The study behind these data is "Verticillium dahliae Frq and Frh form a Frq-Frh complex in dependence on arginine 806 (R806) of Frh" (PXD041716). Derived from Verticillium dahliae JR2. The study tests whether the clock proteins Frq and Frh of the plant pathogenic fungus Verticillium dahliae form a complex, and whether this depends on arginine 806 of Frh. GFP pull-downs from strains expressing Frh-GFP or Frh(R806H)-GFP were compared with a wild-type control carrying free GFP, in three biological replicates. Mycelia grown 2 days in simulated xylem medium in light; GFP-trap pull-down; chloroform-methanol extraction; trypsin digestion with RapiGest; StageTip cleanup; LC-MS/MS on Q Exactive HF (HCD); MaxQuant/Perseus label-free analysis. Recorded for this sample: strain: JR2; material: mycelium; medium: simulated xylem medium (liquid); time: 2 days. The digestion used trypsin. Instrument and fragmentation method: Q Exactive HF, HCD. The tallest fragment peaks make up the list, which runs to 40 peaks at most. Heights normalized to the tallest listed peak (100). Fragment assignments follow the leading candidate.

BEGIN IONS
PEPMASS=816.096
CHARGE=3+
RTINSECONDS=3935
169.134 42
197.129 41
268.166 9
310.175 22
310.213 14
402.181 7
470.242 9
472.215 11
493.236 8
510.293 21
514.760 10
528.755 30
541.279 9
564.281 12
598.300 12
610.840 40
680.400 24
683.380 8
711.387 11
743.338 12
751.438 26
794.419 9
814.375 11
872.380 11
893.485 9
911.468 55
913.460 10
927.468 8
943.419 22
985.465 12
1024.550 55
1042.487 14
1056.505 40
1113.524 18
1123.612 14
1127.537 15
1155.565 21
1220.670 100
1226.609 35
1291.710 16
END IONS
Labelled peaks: 310.175: y(2), 510.293: y(4), 680.400: y(6), 751.438: y(7), 911.468: y(8), 1024.550: y(9), 1123.612: y(10), 1220.670: y(11), 610.840: y(11)++, 1291.710: y(12), 743.338: b(6), 985.465: b(8), 493.236: b(8)++, 1056.505: b(9), 528.755: b(9)++, 1155.565: b(10), 1226.609: b(11), 169.134: int(PV-CO), 197.129: int(PV), 268.166: int(VAP), 310.213: int(PVL), 402.181: int(LC(cam)AG), 470.242: int(PVLC(cam)), 541.279: int(PVLC(cam)A), 598.300: int(PVLC(cam)AG)
Potential peptides:
* IPKEC(cam)DLEAVAPVLC(cam)AGITVYK, 0.99
Modifications: carbamidomethylation on C5 and carbamidomethylation on C15
Chemical formula: C109H180N26O33S2
Theoretical neutral mass: 2445.2648 Da
Explained intensity: 79%
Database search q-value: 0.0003
Taxon: Verticillium dahliae
Order not shown by the fragments: I1-D6, L7-E8, G17-I18, T19-V20, Y21-K22